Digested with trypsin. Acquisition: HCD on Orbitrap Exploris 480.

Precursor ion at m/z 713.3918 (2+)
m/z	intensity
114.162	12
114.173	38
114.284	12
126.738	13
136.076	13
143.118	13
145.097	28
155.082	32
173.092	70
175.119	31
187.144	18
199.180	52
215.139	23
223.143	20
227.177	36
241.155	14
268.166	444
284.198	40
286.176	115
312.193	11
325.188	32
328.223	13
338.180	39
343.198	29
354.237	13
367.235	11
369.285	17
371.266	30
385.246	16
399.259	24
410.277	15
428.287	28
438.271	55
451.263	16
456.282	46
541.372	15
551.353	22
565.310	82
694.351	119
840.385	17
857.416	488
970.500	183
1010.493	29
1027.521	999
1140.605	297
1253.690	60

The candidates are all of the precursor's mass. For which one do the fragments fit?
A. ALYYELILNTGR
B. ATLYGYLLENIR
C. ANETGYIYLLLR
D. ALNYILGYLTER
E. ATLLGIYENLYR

Select E (ATLLGIYENLYR).

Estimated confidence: confident
Assigned peaks: y8 at 1027.521 | y6 at 857.416 | b3-18 at 268.166 | y9 at 1140.605 | y7 at 970.500 | y5 at 694.351 | b3 at 286.176 | y4 at 565.310 | b2 at 173.092 | y10 at 1253.690 | b5-18 at 438.271 | int(LL-28) at 199.180 | b5 at 456.282 | int(LLG) at 284.198 | y2 at 338.180 | int(LL) at 227.177 | b2-18 at 155.082 | y1 at 175.119 | a4 at 371.266 | y8-17 at 1010.493 | a5 at 428.287 | a2 at 145.097 | b4 at 399.259 | int(TL) at 215.139 | b6-18 at 551.353 | int(TL-28) at 187.144 | y6-17 at 840.385 | int(TLLG) at 385.246 | y3 at 451.263 | imm. Y at 136.076 | int(TLL) at 328.223